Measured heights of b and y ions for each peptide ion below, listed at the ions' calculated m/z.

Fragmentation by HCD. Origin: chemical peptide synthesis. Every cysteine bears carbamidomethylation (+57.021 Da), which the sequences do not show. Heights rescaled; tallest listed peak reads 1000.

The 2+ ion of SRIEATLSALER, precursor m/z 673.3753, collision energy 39
1171.632 (125) = b11
1102.610 (396) = y10
1042.589 (115) = b10
989.526 (438) = y9
929.505 (396) = b9
860.484 (542) = y8
858.468 (188) = b8
789.446 (250) = y7
771.436 (104) = b7
688.399 (146) = y6
658.352 (312) = b6
575.315 (156) = y5
557.304 (83) = b5
488.283 (83) = y4
486.267 (188) = b4
304.162 (73) = y2
244.140 (240) = b2
175.119 (1000) = y1

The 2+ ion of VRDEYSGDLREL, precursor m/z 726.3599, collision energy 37
1196.543 (140) = y10
1081.516 (100) = y9
1035.474 (100) = b9
952.473 (140) = y8
922.390 (1000) = b8
807.363 (60) = b7
789.410 (100) = y7
750.342 (60) = b6
660.813 (80) = b11^2
596.291 (150) = b10^2
530.330 (960) = y4
500.246 (70) = b4
417.246 (280) = y3
371.204 (110) = b3
132.102 (40) = y1

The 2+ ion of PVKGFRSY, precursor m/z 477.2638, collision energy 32
856.468 (270) = y7
757.399 (1000) = y6
629.304 (620) = y5
572.283 (40) = y4
428.737 (50) = y7^2
425.214 (20) = y3
379.203 (150) = y6^2
197.128 (160) = b2
182.081 (50) = y1